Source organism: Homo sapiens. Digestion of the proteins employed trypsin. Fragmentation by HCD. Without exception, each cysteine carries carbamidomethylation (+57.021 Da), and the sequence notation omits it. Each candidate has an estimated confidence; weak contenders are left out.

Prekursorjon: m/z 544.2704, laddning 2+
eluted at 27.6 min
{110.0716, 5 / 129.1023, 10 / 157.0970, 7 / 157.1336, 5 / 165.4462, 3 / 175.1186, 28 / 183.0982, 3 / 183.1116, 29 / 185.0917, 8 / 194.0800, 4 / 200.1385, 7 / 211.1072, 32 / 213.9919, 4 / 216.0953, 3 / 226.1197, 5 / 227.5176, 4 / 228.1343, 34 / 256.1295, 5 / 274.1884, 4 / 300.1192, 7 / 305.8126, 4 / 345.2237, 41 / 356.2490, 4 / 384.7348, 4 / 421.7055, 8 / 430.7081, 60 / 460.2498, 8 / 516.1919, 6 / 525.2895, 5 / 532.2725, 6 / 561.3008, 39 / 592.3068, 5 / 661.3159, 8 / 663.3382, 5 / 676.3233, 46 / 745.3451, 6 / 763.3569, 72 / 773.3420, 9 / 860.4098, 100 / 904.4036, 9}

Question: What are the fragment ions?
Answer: 860.4098 is y8+, 763.3569 is y7+, 430.7081 is y8++, 676.3233 is y6+, 345.2237 is y3+, 561.3008 is y5+, 228.1343 is b2+, 211.1072 is b2-NH3+, 175.1186 is y1+, 185.0917 is internal PS, 460.2498 is y4+, 421.7055 is y8-H2O++, 200.1385 is a2+, 157.0970 is internal PS-CO, 300.1192 is internal PSD, 516.1919 is internal PSDTD, 745.3451 is y7-H2O+, 274.1884 is y2+

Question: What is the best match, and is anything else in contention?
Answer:
#1 LNPSDTDAVR | confident

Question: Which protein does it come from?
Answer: E3 ubiquitin-protein ligase SMURF1 (SMURF1, Q9HCE7), residues 121 to 130.

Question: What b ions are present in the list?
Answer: b2.

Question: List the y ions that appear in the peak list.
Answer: y1, y2, y3, y4, y5, y6, y7 and y8.